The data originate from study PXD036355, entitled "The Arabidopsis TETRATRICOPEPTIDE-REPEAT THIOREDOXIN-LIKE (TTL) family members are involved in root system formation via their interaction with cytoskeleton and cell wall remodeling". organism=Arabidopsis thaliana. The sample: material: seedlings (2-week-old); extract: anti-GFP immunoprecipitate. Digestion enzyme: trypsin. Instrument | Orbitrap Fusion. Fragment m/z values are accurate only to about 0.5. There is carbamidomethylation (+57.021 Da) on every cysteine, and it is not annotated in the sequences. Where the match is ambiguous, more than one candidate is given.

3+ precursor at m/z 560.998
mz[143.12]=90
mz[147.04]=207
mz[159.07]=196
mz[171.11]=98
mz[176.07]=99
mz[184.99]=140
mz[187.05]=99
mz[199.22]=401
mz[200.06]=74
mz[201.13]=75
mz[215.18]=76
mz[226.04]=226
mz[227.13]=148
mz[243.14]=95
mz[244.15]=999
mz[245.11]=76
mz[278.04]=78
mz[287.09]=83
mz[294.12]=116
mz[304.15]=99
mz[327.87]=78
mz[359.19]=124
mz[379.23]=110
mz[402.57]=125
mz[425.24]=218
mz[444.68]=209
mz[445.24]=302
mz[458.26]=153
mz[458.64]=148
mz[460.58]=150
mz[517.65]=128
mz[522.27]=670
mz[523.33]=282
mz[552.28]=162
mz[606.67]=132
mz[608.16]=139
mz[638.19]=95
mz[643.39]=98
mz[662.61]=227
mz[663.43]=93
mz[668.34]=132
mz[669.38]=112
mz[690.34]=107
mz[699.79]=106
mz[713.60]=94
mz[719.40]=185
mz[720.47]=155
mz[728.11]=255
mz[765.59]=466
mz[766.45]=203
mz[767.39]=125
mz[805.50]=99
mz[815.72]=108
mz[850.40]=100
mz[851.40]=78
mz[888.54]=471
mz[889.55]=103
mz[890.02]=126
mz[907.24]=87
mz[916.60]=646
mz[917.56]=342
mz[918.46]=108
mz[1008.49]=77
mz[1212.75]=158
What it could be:
- LIGHREPIPPVLDPK [near certain]
Modified residues: none | Formula: C78H129N21O20 | Calculated monoisotopic mass: 1679.9723 Da | Explained intensity: 36% | Backbone bonds with an ion: 8 of 14 | Order taken from the database: H4-P7, P10-L12
Marked peaks: 147.04 y1 | 199.22 a2 | 244.15 y2 | 359.19 y3 | 402.57 b7^2 | 458.64 b8^2 | 668.34 y6 | 699.79 y12^2 | 728.11 y13^2 | 765.59 y7 | 766.45 y7+i | 916.60 b8 | 917.56 b8+i